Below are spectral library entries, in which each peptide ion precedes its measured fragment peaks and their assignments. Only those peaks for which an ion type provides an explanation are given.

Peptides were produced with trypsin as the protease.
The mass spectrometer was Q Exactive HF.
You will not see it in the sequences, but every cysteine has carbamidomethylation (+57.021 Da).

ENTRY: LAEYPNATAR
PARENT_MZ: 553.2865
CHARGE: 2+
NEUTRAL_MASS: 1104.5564
M/Z | RelativeIntensity | assignment
136.076 | 124 | immonium Y
157.133 | 423 | a2
175.119 | 138 | y1
185.128 | 543 | b2
201.088 | 79 | int AE
283.139 | 43 | int PNA
314.171 | 121 | b3
315.172 | 166 | y6²⁺
396.701 | 48 | y7²⁺
532.284 | 92 | y5
612.305 | 43 | y6-NH3
629.336 | 999 | y6
792.401 | 288 | y7
921.435 | 231 | y8
992.480 | 98 | y9
Certainty: almost certain

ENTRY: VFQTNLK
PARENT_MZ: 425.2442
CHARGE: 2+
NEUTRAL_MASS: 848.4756
M/Z | RelativeIntensity | assignment
120.081 | 999 | immonium F
129.102 | 211 | y1-H2O
130.087 | 87 | y1-NH3
147.112 | 229 | y1
216.099 | 108 | int TN
219.150 | 434 | a2
230.114 | 79 | int QT
247.143 | 64 | b2
260.197 | 105 | y2
357.209 | 89 | y3-NH3
374.238 | 90 | y3
475.285 | 148 | y4
586.319 | 259 | y5-NH3
603.343 | 184 | y5
750.407 | 282 | y6
Certainty: almost certain

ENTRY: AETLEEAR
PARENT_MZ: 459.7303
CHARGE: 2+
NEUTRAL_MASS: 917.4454
M/Z | RelativeIntensity | assignment
173.092 | 745 | a2
175.119 | 338 | y1
187.144 | 353 | int TL-CO
201.087 | 474 | b2
215.138 | 169 | int TL
246.155 | 461 | y2
284.123 | 205 | b3-H2O
375.196 | 299 | y3
504.242 | 587 | y4
617.323 | 433 | y5
718.372 | 999 | y6
Certainty: almost certain